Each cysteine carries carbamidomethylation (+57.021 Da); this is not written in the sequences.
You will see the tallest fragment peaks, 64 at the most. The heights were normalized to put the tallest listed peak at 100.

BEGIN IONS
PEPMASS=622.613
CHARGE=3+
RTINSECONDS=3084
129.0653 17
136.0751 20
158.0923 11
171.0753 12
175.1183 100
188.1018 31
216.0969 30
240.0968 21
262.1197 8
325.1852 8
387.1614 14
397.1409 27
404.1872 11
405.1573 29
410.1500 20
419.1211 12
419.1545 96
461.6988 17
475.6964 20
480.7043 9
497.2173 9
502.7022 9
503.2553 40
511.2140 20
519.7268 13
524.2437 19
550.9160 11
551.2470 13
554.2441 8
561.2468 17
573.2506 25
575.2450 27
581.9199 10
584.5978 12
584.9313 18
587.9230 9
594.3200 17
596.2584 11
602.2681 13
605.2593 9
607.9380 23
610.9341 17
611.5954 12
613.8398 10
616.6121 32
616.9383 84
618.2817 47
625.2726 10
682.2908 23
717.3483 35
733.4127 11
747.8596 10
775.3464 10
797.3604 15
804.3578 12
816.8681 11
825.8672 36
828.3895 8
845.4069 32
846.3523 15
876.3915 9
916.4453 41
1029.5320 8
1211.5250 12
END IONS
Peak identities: y1 +R = 175.1183 | y3 +ND = 404.1872 | y4 +V = 503.2553 | y5 +D = 618.2817 | y6 +V = 717.3483 | y7 +Q = 845.4069 | y8 +A = 916.4453 | y9 +I = 1029.5320 | y14^2+ = 797.3604 | y15^2+ +G = 825.8672 | y15^3+ = 550.9160 | y16^2+ +T = 876.3915 | y16^3+ = 584.5978 | b2 +NT = 216.0969 | y1-17 = 158.0923 | y3-17 = 387.1614 | y7-17 = 828.3895 | y15-18^2+ = 816.8681 | a2 = 188.1018 | precursor-18^3+ = 616.6121 | precursor-17^3+ = 616.9383 | y15^3+ isotope = 551.2470 | y16^3+ isotope = 584.9313
Top candidate: NTGPQATEIAQVDVNDR, carrying a calcium ion in place of two protons (+37.947 Da) at an undetermined site
Match confidence: fairly confident, 90%
From protein: Putative Zinc/iron permease (NVIE_000590, A0A060HM32) | Location: 72-88 | Protein's organism: Nitrososphaera viennensis

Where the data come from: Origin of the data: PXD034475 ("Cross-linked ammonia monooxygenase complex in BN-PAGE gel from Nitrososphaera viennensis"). In terms of species, the sample is from Nitrososphaera viennensis EN76. Sample conditions: strain: EN76; material: membrane protein complex (ammonia monooxygenase band); treatment: DSSO cross-linking; medium: freshwater medium with ammonium chloride and pyruvate, continuous culture; extract: DDM membrane extract, BN-PAGE band 7. Proteins were proteolysed with trypsin. Mass spectrometer: Q Exactive HF. Fragmentation method: HCD.